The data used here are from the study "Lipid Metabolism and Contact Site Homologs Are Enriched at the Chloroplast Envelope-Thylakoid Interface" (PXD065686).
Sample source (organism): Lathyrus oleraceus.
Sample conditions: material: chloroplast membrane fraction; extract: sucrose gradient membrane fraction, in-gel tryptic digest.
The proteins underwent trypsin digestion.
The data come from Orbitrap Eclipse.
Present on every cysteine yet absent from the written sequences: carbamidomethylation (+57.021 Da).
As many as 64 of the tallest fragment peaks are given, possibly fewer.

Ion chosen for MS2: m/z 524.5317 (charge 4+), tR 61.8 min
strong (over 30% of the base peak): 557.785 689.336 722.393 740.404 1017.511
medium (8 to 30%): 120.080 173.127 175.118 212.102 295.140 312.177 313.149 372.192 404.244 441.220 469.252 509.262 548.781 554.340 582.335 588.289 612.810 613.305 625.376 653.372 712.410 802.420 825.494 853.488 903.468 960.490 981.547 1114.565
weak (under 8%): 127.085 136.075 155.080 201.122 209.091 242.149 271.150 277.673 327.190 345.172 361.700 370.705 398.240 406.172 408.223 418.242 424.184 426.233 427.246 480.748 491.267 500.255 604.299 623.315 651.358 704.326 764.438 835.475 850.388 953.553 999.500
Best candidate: GGRPTLASLQPGGTITFEHR
P(correct): 0.99
Alternatives: n/a
Elemental formula: C91H147N29O28 | Calculated monoisotopic mass: 2094.0970 Da | Mass error: +0.3 ppm | Explained intensity: 90% | Bond coverage: 16 of 19 | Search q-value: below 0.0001 | Order not shown by the fragments: G1-R3, P4-T5
Annotated peaks: {"y1 +R": 175.12, "y2 +H": 312.18, "y3 +E": 441.22, "y4 +F": 588.29, "y5 +T": 689.34, "y5++": 345.17, "y6 +I": 802.42, "y7 +T": 903.47, "y8 +G": 960.49, "y8++": 480.75, "y9 +G": 1017.51, "y9++": 509.26, "y10 +P": 1114.57, "y10++": 557.79, "y10+++": 372.19, "b3 +GGR": 271.15, "b5 +PT": 469.25, "b6 +L": 582.34, "b7 +A": 653.37, "b7++": 327.19, "b8 +S": 740.40, "b8++": 370.71, "b9 +L": 853.49, "b9++": 427.25, "b10 +Q": 981.55, "y9-H2O": 999.50, "y9-H2O++": 500.26, "y10-H2O++": 548.78, "y11-H2O++": 612.81, "y11-NH3++": 613.31, "b8-H2O": 722.39, "b8-H2O++": 361.70, "b9-H2O": 835.48, "b9-H2O++": 418.24, "a6": 554.34, "a7": 625.38, "a8": 712.41, "a9": 825.49, "a10": 953.55, "internal PG-CO": 127.09, "internal PG": 155.08, "internal SL-CO": 173.13, "internal SL": 201.12, "internal PGG": 212.10, "internal LQ": 242.15, "internal PGGT": 313.15, "internal SLQP": 426.23, "Imm-F": 120.08}